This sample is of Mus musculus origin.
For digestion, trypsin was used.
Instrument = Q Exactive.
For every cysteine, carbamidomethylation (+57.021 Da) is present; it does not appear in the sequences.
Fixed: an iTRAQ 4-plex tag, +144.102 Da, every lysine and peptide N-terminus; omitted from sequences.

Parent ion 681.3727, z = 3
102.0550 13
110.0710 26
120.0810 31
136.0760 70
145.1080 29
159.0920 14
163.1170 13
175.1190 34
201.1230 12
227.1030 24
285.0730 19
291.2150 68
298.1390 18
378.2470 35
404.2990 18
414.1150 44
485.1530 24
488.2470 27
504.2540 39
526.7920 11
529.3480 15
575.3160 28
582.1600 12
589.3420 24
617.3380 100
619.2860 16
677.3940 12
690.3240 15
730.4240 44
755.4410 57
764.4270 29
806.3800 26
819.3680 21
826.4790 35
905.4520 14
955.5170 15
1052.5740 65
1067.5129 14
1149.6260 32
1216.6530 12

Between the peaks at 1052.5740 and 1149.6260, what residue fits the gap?
Between the peaks lies a gap of 97.0520, matching proline (P), for which the residue mass is 97.0528.

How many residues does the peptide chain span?
Length: 17 residues.

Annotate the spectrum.
- y1, 175.1190
- y4, 529.3480
- y6, 755.4410
- y7, 826.4790
- y8, 955.5170
- y9, 1052.5740
- y9(2+), 526.7920
- y10, 1149.6260
- y10(2+), 575.3160
- b4, 504.2540
- b5, 617.3380
- b6, 730.4240
- a5, 589.3420
- internal PE, 227.1030
- internal PEA, 298.1390
- immonium E, 102.0550
- immonium Y, 136.0760
- intact tag, 145.1080

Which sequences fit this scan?
NTSGLLYPPEAPELQIR, very high